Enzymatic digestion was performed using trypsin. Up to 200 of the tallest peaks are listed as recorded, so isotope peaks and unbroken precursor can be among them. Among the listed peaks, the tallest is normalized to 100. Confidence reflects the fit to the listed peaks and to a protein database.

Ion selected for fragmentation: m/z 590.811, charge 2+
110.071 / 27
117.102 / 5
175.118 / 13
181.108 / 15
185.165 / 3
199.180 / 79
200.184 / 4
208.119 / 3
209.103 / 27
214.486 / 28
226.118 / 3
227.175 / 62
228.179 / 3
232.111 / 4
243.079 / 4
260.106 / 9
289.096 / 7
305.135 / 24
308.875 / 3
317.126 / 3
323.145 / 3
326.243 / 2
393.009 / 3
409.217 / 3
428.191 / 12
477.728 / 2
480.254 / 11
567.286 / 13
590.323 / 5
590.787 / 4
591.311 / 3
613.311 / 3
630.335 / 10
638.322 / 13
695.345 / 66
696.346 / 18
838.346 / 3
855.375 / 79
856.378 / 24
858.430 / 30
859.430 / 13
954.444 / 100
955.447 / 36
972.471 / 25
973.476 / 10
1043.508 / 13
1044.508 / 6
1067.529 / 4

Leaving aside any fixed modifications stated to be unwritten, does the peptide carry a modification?
Yes, the peptide has carbamidomethylation on C4.

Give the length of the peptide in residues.
11 residues in total.

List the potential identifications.
IIVC(+57.02)GASAYAR
How sure: secure

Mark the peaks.
  175.12 y1
  409.22 y3
  480.25 y4
  567.29 y5
  638.32 y6
  695.35 y7
  855.38 y8
  428.19 y8^2+
  954.44 y9
  477.73 y9^2+
  1067.53 y10
  227.18 b2
  326.24 b3
  838.35 y8-17
  199.18 a2
  232.11 int. VC(+57.02)-28
  260.11 int. VC(+57.02)
  289.10 int. C(+57.02)GA
  317.13 int. VC(+57.02)G
  200.18 a2 iso1
  228.18 b2 iso1
  696.35 y7 iso1
  856.38 y8 iso1
  955.45 y9 iso1

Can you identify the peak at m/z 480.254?
The peak at m/z 480.254 belongs to y4, i.e. the last 4 residues (AYAR), charge 1+.

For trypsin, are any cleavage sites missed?
Zero missed sites.

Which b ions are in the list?
b2 and b3.